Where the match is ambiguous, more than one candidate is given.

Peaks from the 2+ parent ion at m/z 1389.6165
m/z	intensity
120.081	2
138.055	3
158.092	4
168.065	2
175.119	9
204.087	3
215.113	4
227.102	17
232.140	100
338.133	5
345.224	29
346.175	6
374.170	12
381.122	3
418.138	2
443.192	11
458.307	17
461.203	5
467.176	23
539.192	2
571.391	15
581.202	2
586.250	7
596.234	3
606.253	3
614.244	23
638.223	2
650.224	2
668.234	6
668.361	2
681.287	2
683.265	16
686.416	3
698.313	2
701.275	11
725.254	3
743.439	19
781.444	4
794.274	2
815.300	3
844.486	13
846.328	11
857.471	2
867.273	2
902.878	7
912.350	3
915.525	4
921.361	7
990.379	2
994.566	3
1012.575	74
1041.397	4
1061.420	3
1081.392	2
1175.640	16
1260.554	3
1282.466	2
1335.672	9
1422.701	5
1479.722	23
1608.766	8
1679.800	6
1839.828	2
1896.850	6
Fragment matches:
175.119	y(1)
232.140	y(2)
345.224	y(3)
458.307	y(4)
571.391	y(5)
686.416	y(6)
743.439	y(7)
844.486	y(8)
915.525	y(9)
1012.575	y(10)
1175.640	y(11)
1335.672	y(12)
1422.701	y(13)
1479.722	y(14)
1608.766	y(15)
1679.800	y(16)
1839.828	y(17)
1896.850	y(18)
1260.554	y(23)^2
158.092	y(1)-NH3
215.113	y(2)-NH3
994.566	y(10)-H2O
338.133	b(3)-NH3
467.176	b(4)-NH3
614.244	b(5)-NH3
701.275	b(6)-NH3
921.361	b(8)-NH3
1081.392	b(9)-NH3
227.102	internal EP
374.170	internal PEF
381.122	internal YGC[Carbamidomethyl]
418.138	internal GC[Carbamidomethyl]AE
461.203	internal PEFS
681.287	internal PEFSYG
120.081	F immonium
Best candidate: QEPEFSYGC[Carbamidomethyl]AEGSC[Carbamidomethyl]YPATGDLLIGR via the M+1 peak - highly likely
Formula: C119H177N31O42S2; Calculated monoisotopic mass: 2776.2109 Da; Intensity explained: 80%; Cleavages seen: 19 of 24; Species: Homo sapiens; Measured neutral mass: 2777.218 Da (M+1 peak); Residues the ladder does not order: Q1-E2, P3-Y7

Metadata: The sample comes from Homo sapiens. Sample conditions: method: strong cation exchange fractionation; extract: strong cation exchange peptide fraction; fraction: SCX fraction 2. Fragmentation method: HCD.